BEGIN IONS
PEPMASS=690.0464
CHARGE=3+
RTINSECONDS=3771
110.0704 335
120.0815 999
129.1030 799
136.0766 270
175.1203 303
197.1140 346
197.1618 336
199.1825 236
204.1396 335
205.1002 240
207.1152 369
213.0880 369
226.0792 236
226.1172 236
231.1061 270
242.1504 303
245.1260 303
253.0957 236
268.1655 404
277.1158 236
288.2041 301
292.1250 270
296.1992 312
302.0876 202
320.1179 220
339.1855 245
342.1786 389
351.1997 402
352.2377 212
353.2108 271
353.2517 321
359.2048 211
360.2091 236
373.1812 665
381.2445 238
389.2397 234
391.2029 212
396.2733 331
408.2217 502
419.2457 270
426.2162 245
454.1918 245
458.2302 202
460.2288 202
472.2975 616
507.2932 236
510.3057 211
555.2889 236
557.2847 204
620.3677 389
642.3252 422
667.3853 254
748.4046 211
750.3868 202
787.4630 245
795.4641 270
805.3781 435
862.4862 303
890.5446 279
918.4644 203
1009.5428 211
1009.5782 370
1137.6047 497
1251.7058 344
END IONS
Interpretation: QLKPGIISAQNIYSFGFGK
Estimated probability: 90%
Intensity explained: 34%
Cleavages seen: 7 of 18
Taxon: Mus musculus
Fragment assignments:
- 351.1997: y3
- 408.2217: y4
- 555.2889: y5
- 642.3252: y6
- 805.3781: y7
- 918.4644: y8
- 242.1504: b2
- 129.1030: y1-H2O
- 353.2108: b3-NH3
- 507.2932: b5-NH3
- 620.3677: b6-NH3
- 890.5446: b9-H2O
- 748.4046: b14-H2O++
- 268.1655: int PGI
- 292.1250: int SFG
- 381.2445: int PGII
- 120.0815: imm. F
- 136.0766: imm. Y

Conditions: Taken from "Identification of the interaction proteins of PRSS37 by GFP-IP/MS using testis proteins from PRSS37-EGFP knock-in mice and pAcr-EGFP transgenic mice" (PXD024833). The sample is from Mus musculus. Conditions of this sample: material: testis; genotype: PRSS37-EGFP knock-in heterozygous; extract: anti-GFP immunoprecipitation. The peptides come from proteins digested with trypsin. Recorded on TripleTOF 5600.